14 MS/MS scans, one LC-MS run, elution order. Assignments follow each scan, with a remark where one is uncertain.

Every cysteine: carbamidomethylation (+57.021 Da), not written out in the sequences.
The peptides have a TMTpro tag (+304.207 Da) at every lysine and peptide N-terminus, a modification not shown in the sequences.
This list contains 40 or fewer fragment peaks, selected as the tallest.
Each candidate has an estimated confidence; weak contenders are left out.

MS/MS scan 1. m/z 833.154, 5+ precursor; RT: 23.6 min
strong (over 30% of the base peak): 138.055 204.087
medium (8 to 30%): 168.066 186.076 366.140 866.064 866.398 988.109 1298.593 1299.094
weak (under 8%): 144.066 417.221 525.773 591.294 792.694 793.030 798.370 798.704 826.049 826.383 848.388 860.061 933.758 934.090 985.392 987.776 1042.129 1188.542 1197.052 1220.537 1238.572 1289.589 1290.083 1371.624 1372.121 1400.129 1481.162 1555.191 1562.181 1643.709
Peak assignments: y4 (417.221), y8 (985.392), b6 2+ (525.773), b7 2+ (591.294), b11-H2O 2+ (826.383), ox HexNAc fragment (138.055), ox HexNAc fragment (144.066), ox HexNAc-2H2O (168.066), ox HexNAc-H2O (186.076), ox HexNAc (204.087), ox HexHexNAc (366.140), Y0 3+ (798.370), Y1 3+ (866.064), Y2 3+ (933.758), Y3 3+ (987.776), Y0 2+ (1197.052), Y1 2+ (1298.593), Y1+Fuc 2+ (1371.624), Y2 2+ (1400.129), Y3 2+ (1481.162), Y4 2+ (1562.181), Y0 3+ isotope (798.704), Y1 3+ isotope (866.398), Y2 3+ isotope (934.090), Y3 3+ isotope (988.109), Y1 2+ isotope (1299.094), Y1+Fuc 2+ isotope (1372.121)
Matches:
  RHEEGHMLN[+1768.6395]CTCFGQGR, probability 90%
Mods: an N-glycan of composition HexNAc4Hex5Fuc1 on N9 | Chemical formula: C159[13C]7H266N36[15N]2O79S3 | Residues the ladder does not order: R1-H6, L8-N9, C10-F13, G14-R17

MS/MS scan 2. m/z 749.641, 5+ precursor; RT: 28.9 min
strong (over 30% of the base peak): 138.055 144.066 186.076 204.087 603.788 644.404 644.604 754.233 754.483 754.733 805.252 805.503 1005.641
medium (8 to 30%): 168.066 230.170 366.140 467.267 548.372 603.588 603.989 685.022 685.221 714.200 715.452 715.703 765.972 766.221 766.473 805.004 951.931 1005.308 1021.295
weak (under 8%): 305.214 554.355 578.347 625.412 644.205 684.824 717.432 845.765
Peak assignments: no ion series assigned
Matches: no peptide assigned

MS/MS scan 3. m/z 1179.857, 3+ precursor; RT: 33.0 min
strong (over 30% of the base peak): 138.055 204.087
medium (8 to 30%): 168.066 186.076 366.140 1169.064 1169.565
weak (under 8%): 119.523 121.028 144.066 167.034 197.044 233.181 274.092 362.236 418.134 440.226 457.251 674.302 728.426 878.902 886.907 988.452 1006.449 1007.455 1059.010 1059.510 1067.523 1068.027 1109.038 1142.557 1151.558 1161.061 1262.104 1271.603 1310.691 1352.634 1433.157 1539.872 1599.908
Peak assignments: no ion series assigned
Matches: unassigned

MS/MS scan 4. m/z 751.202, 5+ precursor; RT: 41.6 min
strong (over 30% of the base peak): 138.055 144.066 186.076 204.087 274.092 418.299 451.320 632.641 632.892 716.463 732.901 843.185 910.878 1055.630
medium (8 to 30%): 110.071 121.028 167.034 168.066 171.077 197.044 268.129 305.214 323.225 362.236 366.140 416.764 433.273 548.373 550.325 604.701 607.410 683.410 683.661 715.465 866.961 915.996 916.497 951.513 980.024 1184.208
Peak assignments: no ion series assigned
Matches: none found

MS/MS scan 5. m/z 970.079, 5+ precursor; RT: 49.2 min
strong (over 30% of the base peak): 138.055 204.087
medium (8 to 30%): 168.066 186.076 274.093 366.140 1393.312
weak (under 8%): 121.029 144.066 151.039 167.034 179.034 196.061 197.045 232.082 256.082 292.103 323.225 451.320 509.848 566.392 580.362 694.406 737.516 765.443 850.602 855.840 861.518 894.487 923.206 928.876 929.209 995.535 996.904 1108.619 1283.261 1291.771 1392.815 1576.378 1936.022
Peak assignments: y1 (451.320), y2 (580.362), y3 (694.406), y4 (765.443), y5 (894.487), y6 (995.535), y7 (1108.619), b1 (737.516), b2 (850.602), b4 2+ (509.848), b5 2+ (566.392), ox HexNAc fragment (138.055), ox HexNAc fragment (144.066), ox HexNAc-2H2O (168.066), ox HexNAc-H2O (186.076), ox HexNAc (204.087), ox HexHexNAc (366.140), Y0 3+ (861.518), Y1 3+ (929.209), Y2 3+ (996.904), Y0 2+ (1291.771), Y1 2+ (1393.312)
Matches:
  KIPAINQTITEANEK plus an N-glycan near 2264 Da; its composition is open, probability 90%

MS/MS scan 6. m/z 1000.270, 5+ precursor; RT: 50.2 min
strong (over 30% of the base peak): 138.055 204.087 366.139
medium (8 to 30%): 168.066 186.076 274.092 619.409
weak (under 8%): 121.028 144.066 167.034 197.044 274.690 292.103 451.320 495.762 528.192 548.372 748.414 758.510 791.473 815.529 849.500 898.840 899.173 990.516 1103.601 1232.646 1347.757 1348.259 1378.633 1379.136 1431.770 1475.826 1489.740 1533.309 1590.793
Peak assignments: y1 (451.320), y3 (619.409), y5 (849.500), b5 (748.414), b7 (990.516), b8 (1103.601), b9 (1232.646), b12 (1489.740), b13 (1590.793), ox HexNAc fragment (138.055), ox HexNAc fragment (144.066), ox HexNAc-2H2O (168.066), ox HexNAc-H2O (186.076), ox HexNAc (204.087), ox HexHexNAc (366.139), ox Hex2HexNAc (528.192), Y0 2+ (1431.770), Y1 2+ (1533.309)
Matches:
  ADGTVNQIEGEATPVNLTEPAK, glycosylated (about 2134 Da of glycan, composition uncertain), taking the precursor as the M+1 isotope peak, probability 90%

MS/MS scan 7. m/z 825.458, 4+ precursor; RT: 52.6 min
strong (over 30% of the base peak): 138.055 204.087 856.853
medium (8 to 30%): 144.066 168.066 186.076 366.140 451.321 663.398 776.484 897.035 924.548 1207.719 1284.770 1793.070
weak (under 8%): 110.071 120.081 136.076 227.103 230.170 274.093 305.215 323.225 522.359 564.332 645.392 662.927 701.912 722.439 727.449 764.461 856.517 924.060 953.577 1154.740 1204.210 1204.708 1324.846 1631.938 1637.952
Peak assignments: y1 (451.321), y2 (522.359), y4 (722.439), y5 (1154.740), y7 (1324.846), y7 2+ (662.927), y8 2+ (727.449), y11 (1793.070), y11 2+ (897.035), y12 2+ (953.577), b3 (564.332), b4 (663.398), b5 (776.484), b12 2+ (924.060), b4-H2O (645.392), ox HexNAc fragment (138.055), ox HexNAc fragment (144.066), ox HexNAc-2H2O (168.066), ox HexNAc-H2O (186.076), ox HexNAc (204.087), ox HexHexNAc (366.140), Y0 3+ (856.853), Y1 3+ (924.548), Y0 2+ (1284.770), internal PE (227.103), cleaved tag (305.215)
Matches:
  SATVIPEIEGIKAEAK + O-linked sugar of composition HexNAc2Hex2 (+730.264 Da) (site open), probability 90%

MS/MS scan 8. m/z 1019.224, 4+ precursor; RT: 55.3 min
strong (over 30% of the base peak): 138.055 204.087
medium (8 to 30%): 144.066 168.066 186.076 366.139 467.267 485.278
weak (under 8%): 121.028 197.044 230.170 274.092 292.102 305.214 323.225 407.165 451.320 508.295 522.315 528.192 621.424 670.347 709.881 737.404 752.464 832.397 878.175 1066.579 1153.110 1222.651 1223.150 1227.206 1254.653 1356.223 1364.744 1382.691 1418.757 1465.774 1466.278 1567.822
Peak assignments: y1 (451.320), y3 (621.424), y4 (752.464), ox HexNAc fragment (138.055), ox HexNAc fragment (144.066), ox HexNAc-2H2O (168.066), ox HexNAc-H2O (186.076), ox HexNAc (204.087), ox HexHexNAc (366.139), ox Hex2HexNAc (528.192), Y0 2+ (1153.110), Y1 2+ (1254.653), cleaved tag (305.214)
Matches:
  TLLNASCDNM[+15.9949]LMGIK carrying about 1769 Da of N-glycan of unsettled composition, probability 90%

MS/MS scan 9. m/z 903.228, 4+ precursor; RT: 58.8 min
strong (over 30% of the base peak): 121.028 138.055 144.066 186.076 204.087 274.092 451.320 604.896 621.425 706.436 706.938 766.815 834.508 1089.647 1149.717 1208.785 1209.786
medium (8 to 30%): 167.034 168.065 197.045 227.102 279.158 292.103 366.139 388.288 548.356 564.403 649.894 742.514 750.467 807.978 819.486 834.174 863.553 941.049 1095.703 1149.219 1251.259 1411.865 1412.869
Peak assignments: y1 (451.320), y2 (564.403), y3 (621.425), y4 (750.467), y5 (863.553), y7 (1089.647), b5 (1095.703), b5 2+ (548.356), b6 (1208.785), b6 2+ (604.896), ox HexNAc fragment (138.055), ox HexNAc fragment (144.066), ox HexNAc-2H2O (168.065), ox HexNAc-H2O (186.076), ox HexNAc (204.087), ox NeuAc-H2O (274.092), ox NeuAc (292.103), ox HexHexNAc (366.139), Y1 3+ (834.174), Y0 2+ (1149.219), internal PE (227.102), Y1 3+ isotope (834.508), b6 isotope (1209.786)
Matches:
  KSATVIPEIEGIK + O-linked sugar of composition HexNAc2Hex2NeuAc2 (+1312.455 Da) (site open), probability 90%

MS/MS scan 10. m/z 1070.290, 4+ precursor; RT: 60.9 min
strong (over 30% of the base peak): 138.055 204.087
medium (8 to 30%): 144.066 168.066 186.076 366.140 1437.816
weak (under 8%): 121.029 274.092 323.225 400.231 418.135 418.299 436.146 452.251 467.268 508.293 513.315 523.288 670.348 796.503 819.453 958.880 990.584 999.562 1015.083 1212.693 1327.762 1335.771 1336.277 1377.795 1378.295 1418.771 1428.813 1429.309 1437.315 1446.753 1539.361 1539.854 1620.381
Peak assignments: no ion series assigned
Matches: no reliable match

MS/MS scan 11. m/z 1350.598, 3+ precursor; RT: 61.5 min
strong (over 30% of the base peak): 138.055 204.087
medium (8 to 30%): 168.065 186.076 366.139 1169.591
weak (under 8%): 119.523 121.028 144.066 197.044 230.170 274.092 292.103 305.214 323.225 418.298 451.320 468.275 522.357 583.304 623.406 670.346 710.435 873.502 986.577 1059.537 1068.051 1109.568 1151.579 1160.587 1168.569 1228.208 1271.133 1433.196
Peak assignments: y1 (451.320), y2 (522.357), y3 (623.406), y4 (710.435), y5 (873.502), y6 (986.577), b1 (468.275), b2 (583.304), ox HexNAc fragment (138.055), ox HexNAc fragment (144.066), ox HexNAc-2H2O (168.065), ox HexNAc-H2O (186.076), ox HexNAc (204.087), ox NeuAc-H2O (274.092), ox NeuAc (292.103), ox HexHexNAc (366.139), Y0 2+ (1068.051), Y1 2+ (1169.591), Y2 2+ (1271.133), Y4 2+ (1433.196), cleaved tag (305.214)
Matches:
  YDFN[+1913.6770]SSMLYSTAK selected as M+1, probability 90%
Mods: an N-glycan of composition HexNAc4Hex5NeuAc1 on N4 | Chemical formula: C157[13C]14H268N22[15N]4O82S | Residues the ladder does not order: F3-M7

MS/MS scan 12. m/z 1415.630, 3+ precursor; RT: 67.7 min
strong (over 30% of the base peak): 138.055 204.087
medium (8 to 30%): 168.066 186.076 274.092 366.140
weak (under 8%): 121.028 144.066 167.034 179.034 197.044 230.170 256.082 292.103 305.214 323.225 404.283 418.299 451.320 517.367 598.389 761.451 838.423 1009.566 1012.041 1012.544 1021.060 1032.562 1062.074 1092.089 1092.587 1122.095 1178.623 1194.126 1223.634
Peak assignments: y1 (451.320), y2 (598.389), y3 (761.451), y5 (1009.566), b1 (418.299), ox HexNAc fragment (138.055), ox HexNAc fragment (144.066), ox HexNAc-2H2O (168.066), ox HexNAc-H2O (186.076), ox HexNAc (204.087), ox NeuAc-H2O (274.092), ox NeuAc (292.103), ox HexHexNAc (366.140), Y1 2+ (1122.095), Y2 2+ (1223.634), cleaved tag (305.214)
Matches:
  LNAENN[+2204.7724]ATFYFK, probability 90%
Mods: an N-glycan of composition HexNAc4Hex5NeuAc2 on N6 | Chemical formula: C166[13C]14H280N24[15N]4O87 | Residues the ladder does not order: N2-A7, T8-F9

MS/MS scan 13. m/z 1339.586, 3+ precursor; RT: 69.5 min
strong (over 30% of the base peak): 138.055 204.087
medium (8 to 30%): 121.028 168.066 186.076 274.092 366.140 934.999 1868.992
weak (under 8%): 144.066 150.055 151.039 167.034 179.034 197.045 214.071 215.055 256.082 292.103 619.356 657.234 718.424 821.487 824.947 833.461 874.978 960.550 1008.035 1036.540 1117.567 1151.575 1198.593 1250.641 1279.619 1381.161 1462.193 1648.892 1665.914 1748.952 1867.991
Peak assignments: y5 (619.356), y6 (718.424), y8 (960.550), ox HexNAc fragment (138.055), ox HexNAc fragment (144.066), ox HexNAc-2H2O (168.066), ox HexNAc-H2O (186.076), ox HexNAc (204.087), ox NeuAc-H2O (274.092), ox NeuAc (292.103), ox HexHexNAc (366.140), ox HexHexNAcNeuAc (657.234), Y0 2+ (833.461), Y1 2+ (934.999), Y1+Fuc 2+ (1008.035), Y2 2+ (1036.540), Y3 2+ (1117.567), Y4 2+ (1198.593), Y5 2+ (1279.619), Y0 (1665.914), Y1 (1868.992)
Matches:
  N[+2350.8304]ASEIEVPFVTR, probability 90%
Mods: an N-glycan of composition HexNAc4Hex5Fuc1NeuAc2 on N1 | Chemical formula: C158[13C]7H267N23[15N]2O88 | Residues the ladder does not order: N1-E4, I5-E6, P8-R12

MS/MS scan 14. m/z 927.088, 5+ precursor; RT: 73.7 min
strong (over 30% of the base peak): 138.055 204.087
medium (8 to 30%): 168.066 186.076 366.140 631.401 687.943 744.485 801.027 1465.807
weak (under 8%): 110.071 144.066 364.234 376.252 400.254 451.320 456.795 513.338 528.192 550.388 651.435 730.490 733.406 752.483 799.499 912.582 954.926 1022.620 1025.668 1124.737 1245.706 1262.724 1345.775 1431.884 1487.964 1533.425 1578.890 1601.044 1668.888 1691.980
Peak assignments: y1 (451.320), y2 (550.388), y3 (651.435), y4 (752.483), y9 (1262.724), b1 (376.252), b6 (799.499), b7 (912.582), b8 (1025.668), b9 (1124.737), b10 2+ (631.401), b11 2+ (687.943), b12 (1487.964), b12 2+ (744.485), b13 (1601.044), b13 2+ (801.027), y9-NH3 (1245.706), ox HexNAc fragment (138.055), ox HexNAc fragment (144.066), ox HexNAc-2H2O (168.066), ox HexNAc-H2O (186.076), ox HexNAc (204.087), ox HexHexNAc (366.140), ox Hex2HexNAc (528.192), Y0 3+ (954.926), Y1 3+ (1022.620), Y0 2+ (1431.884), Y1 2+ (1533.425), internal HLI (364.234), imm(H) (110.071)
Matches:
  APLGGVILVHLIIPGLNETTVK with an N-glycan of about 1769 Da, composition not settled, probability 90%

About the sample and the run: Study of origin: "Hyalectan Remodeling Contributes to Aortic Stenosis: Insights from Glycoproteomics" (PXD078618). Species of origin: Homo sapiens. Sample details: material: aortic valve leaflet; extract: guanidine HCl extract, glycopeptide enriched (HILIC-Z); multiplexed groups: control valve, noncalcified and calcified regions of diseased valve, pooled reference. Digested with trypsin. Instrument used: Orbitrap Ascend. Fragmentation used: HCD.